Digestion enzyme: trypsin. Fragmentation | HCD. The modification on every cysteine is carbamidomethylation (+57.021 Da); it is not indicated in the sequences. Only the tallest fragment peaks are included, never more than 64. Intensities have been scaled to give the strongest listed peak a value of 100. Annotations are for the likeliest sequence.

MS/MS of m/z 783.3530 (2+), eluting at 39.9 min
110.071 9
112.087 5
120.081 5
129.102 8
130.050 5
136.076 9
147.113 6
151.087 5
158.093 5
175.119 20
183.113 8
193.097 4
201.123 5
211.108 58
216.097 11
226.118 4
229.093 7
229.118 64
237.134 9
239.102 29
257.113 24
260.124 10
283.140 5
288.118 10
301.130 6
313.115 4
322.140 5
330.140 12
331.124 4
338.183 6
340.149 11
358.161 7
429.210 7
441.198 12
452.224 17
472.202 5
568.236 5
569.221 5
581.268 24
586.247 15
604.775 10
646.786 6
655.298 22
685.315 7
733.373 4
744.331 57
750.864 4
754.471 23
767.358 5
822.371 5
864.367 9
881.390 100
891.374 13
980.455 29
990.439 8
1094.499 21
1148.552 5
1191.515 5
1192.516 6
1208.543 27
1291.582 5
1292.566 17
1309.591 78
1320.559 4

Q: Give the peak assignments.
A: 881.390 -> y6, 1309.591 -> y10, 229.118 -> a2, 744.331 -> y5, 239.102 -> b2-H2O, 980.455 -> y7, 1208.543 -> y9, 581.268 -> y4, 257.113 -> b2, 655.298 -> y10(2+), 1094.499 -> y8, 175.119 -> y1, 1292.566 -> y10-NH3, 452.224 -> y3, 586.247 -> b5, 441.198 -> y6(2+), 330.140 -> TNN internal, 216.097 -> TN internal, 340.149 -> b3-H2O, 604.775 -> y9(2+), 237.134 -> VH internal, 864.367 -> y6-NH3, 110.071 -> imm H, 136.076 -> imm Y, 183.113 -> VT-H2O internal, 685.315 -> b6, 229.093 -> NN internal, 429.210 -> VTNN internal, 358.161 -> b3, 646.786 -> y10-NH3(2+), 1192.516 -> y9-NH3 M+1, 301.130 -> HY internal, 338.183 -> y2, 201.123 -> VT internal, 1291.582 -> y10-H2O, 1191.515 -> y9-NH3, 569.221 -> b5-NH3, 158.093 -> y1-NH3, 112.087 -> imm R-NH3, 568.236 -> b5-H2O, 822.371 -> b7, 130.050 -> a1, 472.202 -> b4

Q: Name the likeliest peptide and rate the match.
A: [Acetyl]-DVTNNVHYENYR (99%)